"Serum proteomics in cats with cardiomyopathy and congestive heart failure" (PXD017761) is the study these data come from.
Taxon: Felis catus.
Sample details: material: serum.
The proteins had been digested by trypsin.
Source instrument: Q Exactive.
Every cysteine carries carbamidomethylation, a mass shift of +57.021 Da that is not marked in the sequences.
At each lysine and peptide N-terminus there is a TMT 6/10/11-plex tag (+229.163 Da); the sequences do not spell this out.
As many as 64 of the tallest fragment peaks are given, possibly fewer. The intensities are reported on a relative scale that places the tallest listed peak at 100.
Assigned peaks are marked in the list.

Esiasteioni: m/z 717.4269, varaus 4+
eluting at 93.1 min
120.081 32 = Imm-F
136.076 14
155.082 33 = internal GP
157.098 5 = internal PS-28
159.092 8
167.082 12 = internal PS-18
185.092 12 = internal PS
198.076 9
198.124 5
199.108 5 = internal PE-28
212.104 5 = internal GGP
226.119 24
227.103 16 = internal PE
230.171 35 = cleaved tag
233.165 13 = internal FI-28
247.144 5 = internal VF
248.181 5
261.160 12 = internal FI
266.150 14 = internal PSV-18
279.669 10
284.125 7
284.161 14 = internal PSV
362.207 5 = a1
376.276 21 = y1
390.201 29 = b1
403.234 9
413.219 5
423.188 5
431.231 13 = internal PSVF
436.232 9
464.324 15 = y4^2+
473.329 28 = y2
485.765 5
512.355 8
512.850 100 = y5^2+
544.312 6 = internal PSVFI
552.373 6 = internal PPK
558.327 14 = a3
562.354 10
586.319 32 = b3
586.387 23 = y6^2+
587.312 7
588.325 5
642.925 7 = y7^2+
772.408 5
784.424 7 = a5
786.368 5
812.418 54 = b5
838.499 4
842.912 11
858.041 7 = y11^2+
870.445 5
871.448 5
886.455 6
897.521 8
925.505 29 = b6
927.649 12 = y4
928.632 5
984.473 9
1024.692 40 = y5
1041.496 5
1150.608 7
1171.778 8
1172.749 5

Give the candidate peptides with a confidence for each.
- CPVPELLGGPSVFIFPPKPK | firm, 99%